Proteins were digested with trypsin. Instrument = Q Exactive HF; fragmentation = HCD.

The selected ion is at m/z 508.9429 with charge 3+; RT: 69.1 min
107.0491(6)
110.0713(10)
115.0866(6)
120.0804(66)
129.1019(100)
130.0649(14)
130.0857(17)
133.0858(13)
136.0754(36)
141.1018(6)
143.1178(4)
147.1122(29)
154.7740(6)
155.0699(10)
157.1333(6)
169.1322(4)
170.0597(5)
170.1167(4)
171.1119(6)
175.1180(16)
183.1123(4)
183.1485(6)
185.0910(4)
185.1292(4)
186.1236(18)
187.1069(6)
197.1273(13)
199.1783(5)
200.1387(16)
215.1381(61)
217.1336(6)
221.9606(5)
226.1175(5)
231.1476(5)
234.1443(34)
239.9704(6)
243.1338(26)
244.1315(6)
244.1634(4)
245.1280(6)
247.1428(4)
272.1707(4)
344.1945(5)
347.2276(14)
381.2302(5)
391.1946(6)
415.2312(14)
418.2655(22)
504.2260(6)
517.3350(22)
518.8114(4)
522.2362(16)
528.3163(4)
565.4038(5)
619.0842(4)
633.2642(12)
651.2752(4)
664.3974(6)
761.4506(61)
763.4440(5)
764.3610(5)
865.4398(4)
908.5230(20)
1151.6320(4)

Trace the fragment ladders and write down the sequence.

A neutral mass of 1523.807 Da follows from the precursor at m/z 508.9429 with charge 3+.

We read the y series from the C-terminus, starting from water plus a proton (19.018):
y1 147.1122: +128.0944 = K
y2 234.1443: +87.0321 = S
y3 347.2276: +113.0833 = L/I
y4 418.2655: +71.0379 = A
y5 517.3350: +99.0695 = V
y6 664.3974: +147.0624 = F
y7 761.4506: +97.0532 = P
y8 908.5230: +147.0724 = F
y10 1151.6320: +243.1090 = a gap that fits D + K, or G + W (order open)
Step from the last y ion to MH+: 373.18 = residues left unassigned

b ions: N-terminus first, starting mass one proton (1.007):
b2 243.1338: +242.1265 = a gap that fits E + L/I, or K + N (order open)
b? 764.3610: +521.2272 = residues left unassigned

The complement of y 1151.6320 lies 131.06 from b 243.1338: M

What the steps support is (242.1265 Da)M(243.1090 Da)FPFVALSK; they leave the rest open. Each L may be isoleucine.

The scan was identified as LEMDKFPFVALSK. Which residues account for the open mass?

LE accounts for the 242.1265 gap (calc. 242.127).
DK accounts for the 243.1090 gap (calc. 243.122).
The whole peptide comes to 1523.806 Da, against 1523.807 measured.

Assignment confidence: high, 99%
Identified fragments: 120.0804 imm. F | 129.1019 y_1-H2O | 130.0857 y_1-NH3 | 143.1178 internal VA-CO | 147.1122 y_1 | 157.1333 internal AL-CO | 171.1119 internal VA | 185.1292 internal AL | 215.1381 a_2 | 217.1336 internal FP-CO | 234.1443 y_2 | 243.1338 b_2 | 245.1280 internal FP | 247.1428 internal FV | 344.1945 internal PFV | 347.2276 y_3 | 381.2302 y_7++ | 391.1946 internal DKF | 415.2312 internal PFVA | 418.2655 y_4 | 517.3350 y_5 | 518.8114 y_9++ | 522.2362 internal MDKF | 528.3163 internal PFVAL | 664.3974 y_6 | 761.4506 y_7 | 764.3610 b_6 | 908.5230 y_8 | 1151.6320 y_10